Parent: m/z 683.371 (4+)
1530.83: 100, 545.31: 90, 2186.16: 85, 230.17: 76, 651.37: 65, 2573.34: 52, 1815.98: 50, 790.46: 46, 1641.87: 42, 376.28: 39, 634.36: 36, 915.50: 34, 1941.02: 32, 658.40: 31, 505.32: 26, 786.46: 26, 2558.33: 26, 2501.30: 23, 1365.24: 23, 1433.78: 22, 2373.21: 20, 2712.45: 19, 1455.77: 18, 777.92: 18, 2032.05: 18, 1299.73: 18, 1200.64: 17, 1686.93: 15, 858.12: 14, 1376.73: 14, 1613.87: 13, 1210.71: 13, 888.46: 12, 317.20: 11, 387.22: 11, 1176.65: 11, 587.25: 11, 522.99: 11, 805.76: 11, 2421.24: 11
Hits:
- [TMT6plex]-SIDLQEERPSAVSIADREEK[TMT6plex]: near certain
Formula: C110[13C]8H198N30[15N]2O41
Share of listed intensity explained: 71%
Bond coverage: 15 of 19
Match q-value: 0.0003
Precursor neutral mass: 2729.455 Da
Order not fixed by the main ion series: I2-D3, S10-A11, I14-D16
Ion assignments:
intact tag 230.17
b1 317.20
y1 376.28
y4-NH3(2+) 387.22
y2 505.32
b3 545.31
y3 634.36
b4 658.40
b12(2+) 777.92
b5 786.46
y4 790.46
y5-NH3 888.46
b6 915.50
y8 1176.65
b8 1200.64
y11 1433.78
b11 1455.77
y12 1530.83
a13 1613.87
b13 1641.87
y13 1686.93
y14 1815.98
b16 1941.02
y17 2186.16

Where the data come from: organism=Canis lupus familiaris. Sample details: strain: MDCK-II. The peptides come from proteins digested with trypsin. The experiment used Orbitrap Fusion Lumos as its mass spectrometer.